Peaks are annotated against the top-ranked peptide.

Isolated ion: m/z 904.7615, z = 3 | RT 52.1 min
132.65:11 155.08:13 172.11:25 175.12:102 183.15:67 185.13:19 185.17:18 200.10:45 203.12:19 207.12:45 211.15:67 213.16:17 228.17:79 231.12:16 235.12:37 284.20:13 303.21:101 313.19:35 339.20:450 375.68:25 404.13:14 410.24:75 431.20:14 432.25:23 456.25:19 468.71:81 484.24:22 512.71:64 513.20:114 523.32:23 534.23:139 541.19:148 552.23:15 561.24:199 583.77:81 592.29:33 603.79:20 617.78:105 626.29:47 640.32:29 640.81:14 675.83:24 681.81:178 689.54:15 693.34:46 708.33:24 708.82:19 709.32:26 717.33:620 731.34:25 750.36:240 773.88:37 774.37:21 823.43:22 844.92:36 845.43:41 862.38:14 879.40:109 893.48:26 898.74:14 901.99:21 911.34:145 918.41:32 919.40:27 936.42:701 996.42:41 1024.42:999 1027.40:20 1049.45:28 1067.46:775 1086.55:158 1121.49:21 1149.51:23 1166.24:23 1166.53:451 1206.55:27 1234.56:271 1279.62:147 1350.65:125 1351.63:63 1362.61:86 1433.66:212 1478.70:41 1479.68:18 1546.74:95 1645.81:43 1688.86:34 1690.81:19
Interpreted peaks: 175.12 is y1, 303.21 is y2, 432.25 is y3, 592.29 is y4, 693.34 is y5, 750.36 is y6, 375.68 is y6^2, 879.40 is y7, 936.42 is y8, 468.71 is y8^2, 1067.46 is y9, 534.23 is y9^2, 1166.53 is y10, 583.77 is y10^2, 1279.62 is y11, 1350.65 is y12, 675.83 is y12^2, 1478.70 is y13, 1688.86 is y15, 844.92 is y15^2, 1086.55 is y20^2, 404.13 is b3, 541.19 is b4, 911.34 is b8, 1024.42 is b9, 512.71 is b9^2, 561.24 is b10^2, 1234.56 is b11, 617.78 is b11^2, 1362.61 is b12, 681.81 is b12^2, 1433.66 is b13, 717.33 is b13^2, 1546.74 is b14, 773.88 is b14^2, 1645.81 is b15, 862.38 is y7-NH3, 431.20 is y7-H2O^2, 918.41 is y8-H2O, 919.40 is y8-NH3, 1049.45 is y9-H2O, 1149.51 is y10-NH3, 731.34 is y13-NH3^2, 552.23 is b10-H2O^2, 708.33 is b13-H2O^2, 708.82 is b13-NH3^2, 513.20 is a4, 155.08 is int(PG), 172.11 is int(QA-CO), 183.15 is int(LP-CO), 185.13 is int(AL), 185.17 is int(LV-CO), 200.10 is int(QA), 203.12 is int(VM-CO), 207.12 is int(PH-CO), 211.15 is int(LP), 213.16 is int(LV), 231.12 is int(VM), 235.12 is int(PH), 284.20 is int(ALV), 313.19 is int(LQA), 339.20 is int(PLQ), 410.24 is int(PLQA), 484.24 is int(PGSEL), 523.32 is int(PLQAL), 709.32 is b13-NH3^2 M+1, 845.43 is y15^2 M+1
Peptide call: C[Pyro-carbamidomethyl]YPHPGSELPLQALVMGEGTC[Carbamidomethyl]EKR, 70%

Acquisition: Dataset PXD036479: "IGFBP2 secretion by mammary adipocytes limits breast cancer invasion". This one is from Homo sapiens. Recorded for this sample: material: conditioned medium; extract: GFP-trap immunoprecipitation after DTBP cross-linking. Proteolysis: trypsin. Acquired on Q Exactive HF with HCD.